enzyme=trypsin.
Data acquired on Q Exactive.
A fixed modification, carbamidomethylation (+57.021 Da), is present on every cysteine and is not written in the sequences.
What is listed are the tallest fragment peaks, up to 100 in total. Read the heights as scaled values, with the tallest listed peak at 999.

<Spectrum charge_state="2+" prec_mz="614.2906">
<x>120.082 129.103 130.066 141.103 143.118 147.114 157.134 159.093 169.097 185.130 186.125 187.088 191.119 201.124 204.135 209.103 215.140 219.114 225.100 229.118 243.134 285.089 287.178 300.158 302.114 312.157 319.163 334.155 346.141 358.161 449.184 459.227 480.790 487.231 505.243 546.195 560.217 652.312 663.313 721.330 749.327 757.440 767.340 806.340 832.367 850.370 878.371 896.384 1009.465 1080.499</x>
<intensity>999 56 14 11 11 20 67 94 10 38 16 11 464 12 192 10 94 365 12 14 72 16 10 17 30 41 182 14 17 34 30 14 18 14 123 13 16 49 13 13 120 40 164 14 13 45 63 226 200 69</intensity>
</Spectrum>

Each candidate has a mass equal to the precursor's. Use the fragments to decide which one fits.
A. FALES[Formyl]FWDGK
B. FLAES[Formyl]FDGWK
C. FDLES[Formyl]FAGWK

Option A. Matched fragment ions of the b and y series: 10 for A, 6 for B and 2 for C.

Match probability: 0.90
Ion assignments: 120.082 = Imm-F; 129.103 = y1-H2O; 147.114 = y1; 157.134 = internal AL-CO; 159.093 = Imm-W; 185.130 = internal AL; 186.125 = y2-H2O; 191.119 = a2; 204.135 = y2; 215.140 = internal LE-CO; 219.114 = b2; 243.134 = internal LE; 302.114 = internal WD; 319.163 = y3; 334.155 = internal FW; 358.161 = internal LES[Formyl]; 449.184 = internal S[Formyl]FW; 487.231 = y4-H2O; 505.243 = y4; 652.312 = y5; 749.327 = y6-H2O; 767.340 = y6; 878.371 = y7-H2O; 896.384 = y7; 1009.465 = y8; 1080.499 = y9